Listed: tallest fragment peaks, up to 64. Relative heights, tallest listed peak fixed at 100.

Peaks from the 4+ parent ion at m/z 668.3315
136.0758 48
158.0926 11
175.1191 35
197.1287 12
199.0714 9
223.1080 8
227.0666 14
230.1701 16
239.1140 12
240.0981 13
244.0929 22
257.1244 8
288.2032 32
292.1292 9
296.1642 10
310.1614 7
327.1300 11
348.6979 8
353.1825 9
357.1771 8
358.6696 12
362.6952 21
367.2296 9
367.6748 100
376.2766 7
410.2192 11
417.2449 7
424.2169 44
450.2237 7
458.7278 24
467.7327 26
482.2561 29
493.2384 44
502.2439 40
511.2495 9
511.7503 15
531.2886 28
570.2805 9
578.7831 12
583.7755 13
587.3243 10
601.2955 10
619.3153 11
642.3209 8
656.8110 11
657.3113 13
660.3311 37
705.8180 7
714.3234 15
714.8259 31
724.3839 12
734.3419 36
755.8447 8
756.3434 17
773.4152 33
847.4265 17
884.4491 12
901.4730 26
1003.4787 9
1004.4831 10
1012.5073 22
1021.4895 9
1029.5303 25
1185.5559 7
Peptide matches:
1. (tmt)-HN(deam)HDLSSYQDTIQQLENELR [secure]
Modified residues: a TMT 6/10/11-plex tag on the N-terminus and deamidation on N2
Intensity explained: 72%
Cleavages seen: 17 of 19
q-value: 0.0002
Species: Mus musculus
Observed mass: 2669.297 Da
Stretches of unproven order: Y8-Q9, T11-I12
Peak labels: b4++ 367.6748; imm Y 136.0758; b5++ 424.2169; b7-H2O++ 502.2439; y5 660.3311; b4 734.3419; y1 175.1191; y6 773.4152; y2 288.2032; b2 482.2561; y4 531.2886; y7 901.4730; b6++ 467.7327; y8 1029.5303; b6-H2O++ 458.7278; internal QD 244.0929; y8-NH3 1012.5073; b5 847.4265; tag ion 230.1701; b10++ 714.3234; b9++ 13C 657.3113; b8-H2O++ 583.7755; b4-H2O++ 358.6696; y7-NH3 884.4491; b9++ 656.8110; y1-NH3 158.0926; b3 619.3153; b7-H2O 13C 1004.4831; b7-H2O 1003.4787; b1 367.2296; b7++ 511.2495; internal YQ 292.1292; b7 1021.4895; internal LEN 357.1771; b11-H2O++ 755.8447; y5-H2O 642.3209; internal QQ 257.1244; b3++ 310.1614; y3 417.2449

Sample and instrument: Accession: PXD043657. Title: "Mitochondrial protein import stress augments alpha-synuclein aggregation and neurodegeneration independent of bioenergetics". The sample was taken from Mus musculus. The sample: material: spinal cord, Triton X-100 insoluble fraction; extract: 0.5% Triton X-100 insoluble fraction. The digest was prepared with trypsin. Instrument of acquisition: Orbitrap Fusion Lumos.